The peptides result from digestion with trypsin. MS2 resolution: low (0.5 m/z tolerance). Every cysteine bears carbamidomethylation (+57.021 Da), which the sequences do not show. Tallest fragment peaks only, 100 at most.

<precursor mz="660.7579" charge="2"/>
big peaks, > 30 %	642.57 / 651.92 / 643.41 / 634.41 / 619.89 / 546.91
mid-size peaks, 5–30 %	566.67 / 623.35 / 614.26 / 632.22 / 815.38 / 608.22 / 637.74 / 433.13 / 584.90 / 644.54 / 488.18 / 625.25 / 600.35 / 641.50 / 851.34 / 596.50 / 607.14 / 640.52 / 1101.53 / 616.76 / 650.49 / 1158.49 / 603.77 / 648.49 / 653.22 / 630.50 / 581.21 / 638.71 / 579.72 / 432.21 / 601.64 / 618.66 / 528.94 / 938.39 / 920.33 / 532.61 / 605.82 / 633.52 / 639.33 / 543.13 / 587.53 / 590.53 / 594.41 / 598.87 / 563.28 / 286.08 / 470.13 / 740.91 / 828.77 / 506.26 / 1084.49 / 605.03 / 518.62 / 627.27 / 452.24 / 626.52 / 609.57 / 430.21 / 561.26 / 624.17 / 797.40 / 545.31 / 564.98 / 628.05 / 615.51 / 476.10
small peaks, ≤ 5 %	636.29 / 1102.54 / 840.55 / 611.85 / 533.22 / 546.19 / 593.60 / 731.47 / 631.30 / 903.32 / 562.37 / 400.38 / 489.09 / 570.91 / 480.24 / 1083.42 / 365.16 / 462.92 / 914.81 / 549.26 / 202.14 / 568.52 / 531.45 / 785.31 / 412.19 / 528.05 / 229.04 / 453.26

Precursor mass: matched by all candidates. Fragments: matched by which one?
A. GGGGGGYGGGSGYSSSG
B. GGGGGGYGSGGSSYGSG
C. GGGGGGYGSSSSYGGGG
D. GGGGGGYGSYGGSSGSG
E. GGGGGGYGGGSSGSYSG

The answer is B, GGGGGGYGSGGSSYGSG.

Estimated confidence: secure, 99%
Peaks accounted for: y3-H2O 202.14 | b4 229.04 | b5 286.08 | y4-H2O 365.16 | y5-H2O 452.24 | y5 470.13 | b7-H2O 488.18 | b7-H2O 13C 489.09 | b7 506.26 | b8-H2O 545.31 | b8 563.28 | y7 614.26 | b9-H2O 632.22 | b9 650.49 | parent-H2O++ 651.92 | y8-H2O 653.22 | y10-H2O 797.40 | y10 815.38 | b12 851.34 | b13-H2O 920.33 | b13 938.39 | b14-H2O 1083.42 | b14 1101.53 | b14 13C 1102.54 | b15 1158.49